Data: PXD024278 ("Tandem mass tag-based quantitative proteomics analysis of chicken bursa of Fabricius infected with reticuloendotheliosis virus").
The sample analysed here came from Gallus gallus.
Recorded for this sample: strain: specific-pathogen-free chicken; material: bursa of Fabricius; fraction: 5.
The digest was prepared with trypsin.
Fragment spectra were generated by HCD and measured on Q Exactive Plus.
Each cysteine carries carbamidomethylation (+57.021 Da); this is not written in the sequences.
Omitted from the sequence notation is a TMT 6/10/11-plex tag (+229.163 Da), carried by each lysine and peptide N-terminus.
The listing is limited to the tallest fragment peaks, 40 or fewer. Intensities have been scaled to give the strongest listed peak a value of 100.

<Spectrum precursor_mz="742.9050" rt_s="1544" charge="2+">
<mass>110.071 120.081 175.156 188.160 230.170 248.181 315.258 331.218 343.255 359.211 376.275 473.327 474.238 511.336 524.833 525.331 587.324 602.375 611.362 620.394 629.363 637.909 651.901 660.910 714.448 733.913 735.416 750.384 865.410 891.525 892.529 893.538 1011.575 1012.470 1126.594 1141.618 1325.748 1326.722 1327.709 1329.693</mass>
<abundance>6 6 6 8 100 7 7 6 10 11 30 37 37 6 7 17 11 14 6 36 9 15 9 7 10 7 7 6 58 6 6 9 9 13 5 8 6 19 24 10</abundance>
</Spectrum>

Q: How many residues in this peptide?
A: Residue count: 8.

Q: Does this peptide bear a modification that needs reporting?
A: No, there is none to report.

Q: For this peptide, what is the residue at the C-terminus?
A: K, that is, lysine.

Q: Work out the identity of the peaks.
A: y1+ +K at 376.28, y2+ +P at 473.33, y3+ +F at 620.39, y4+ +D at 735.42, y6+ +LY at 1011.58, y7+ +D at 1126.59, b1+ +E at 359.21, b2+ +D at 474.24, b3+ +L at 587.32, b4+ +Y at 750.38, b5+ +D at 865.41, b6+ +F at 1012.47, a1+ at 331.22, immonium F at 120.08, whole tag at 230.17

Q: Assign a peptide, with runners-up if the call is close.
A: EDLYDFPK (confidence 0.99)

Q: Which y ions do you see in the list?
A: y1, y2, y3, y4, y6 and y7.

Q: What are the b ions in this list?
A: b1, b2, b3, b4, b5 and b6.

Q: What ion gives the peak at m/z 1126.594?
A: m/z 1126.594 = y7+; the last 7 residues (DLYDFPK), charge 1+.